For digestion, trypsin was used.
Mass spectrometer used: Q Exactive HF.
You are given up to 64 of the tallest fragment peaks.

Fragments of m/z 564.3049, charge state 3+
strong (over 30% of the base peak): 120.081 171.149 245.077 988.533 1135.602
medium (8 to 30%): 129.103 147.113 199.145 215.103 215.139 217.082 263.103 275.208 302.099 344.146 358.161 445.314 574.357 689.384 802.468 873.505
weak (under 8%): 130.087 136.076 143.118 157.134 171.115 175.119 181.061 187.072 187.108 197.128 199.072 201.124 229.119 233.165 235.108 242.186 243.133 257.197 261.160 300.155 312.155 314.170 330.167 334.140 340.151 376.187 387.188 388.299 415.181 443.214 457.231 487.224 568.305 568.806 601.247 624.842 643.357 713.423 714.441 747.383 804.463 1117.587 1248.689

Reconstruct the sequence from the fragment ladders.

The precursor's neutral mass is 1689.893 Da, given m/z 564.3049 and charge 3+.

y series from the C-terminal end, starting value H2O + H+ (19.018):
y1 147.113: +128.095 = K
y2 275.208: +128.095 = K
y4 445.314: +170.106 = a gap (could be A + V, or G + L/I, in either order)
y5 574.357: +129.043 = E
y6 689.384: +115.027 = D
y7 802.468: +113.084 = L/I
y8 873.505: +71.037 = A
y9 988.533: +115.028 = D
y10 1135.602: +147.069 = F
y11 1248.689: +113.087 = L/I
Whole peptide (MH+) minus the last y ion: 442.21 = an unassigned stretch

The b series is read from the N-terminus and starts from a proton (1.007):
b2 199.145: +198.138 = a mass that would fit V + V
b3 314.170: +115.025 = D
b4 443.214: +129.044 = E

From these steps alone: [gap 198.138]DELFDALDE[gap 170.106]KK. Leu and Ile weigh the same, so both are written L.

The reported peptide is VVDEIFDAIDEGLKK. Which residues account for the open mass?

VV weighs 198.137, for the gap of 198.138.
GL weighs 170.106, for the gap of 170.106.
Whole peptide: calculated 1689.883 Da, measured 1689.893.

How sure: 0.99
Interpreted peaks:
147.113,y1
275.208,y2
445.314,y4
574.357,y5
689.384,y6
802.468,y7
873.505,y8
988.533,y9
1135.602,y10
568.305,y10²⁺
1248.689,y11
624.842,y11²⁺
199.145,b2
314.170,b3
443.214,b4
129.103,y1-H2O
130.087,y1-NH3
257.197,y2-H2O
1117.587,y10-H2O
171.149,a2
143.118,internal-GL-CO
171.115,internal-GL
187.072,internal-DA
187.108,internal-VD-CO
201.124,internal-ID-CO
215.103,internal-VD
215.139,internal-EI-CO
217.082,internal-DE-CO
229.119,internal-ID
233.165,internal-IF-CO
235.108,internal-FD-CO
242.186,internal-LK
243.133,internal-EI
245.077,internal-DE
261.160,internal-IF
263.103,internal-FD
300.155,internal-DAI
302.099,internal-DEG
334.140,internal-FDA
340.151,internal-DEI-H2O
344.146,internal-VDE
358.161,internal-DEI
376.187,internal-IFD
415.181,internal-DAID
457.231,internal-VDEI
120.081,immonium F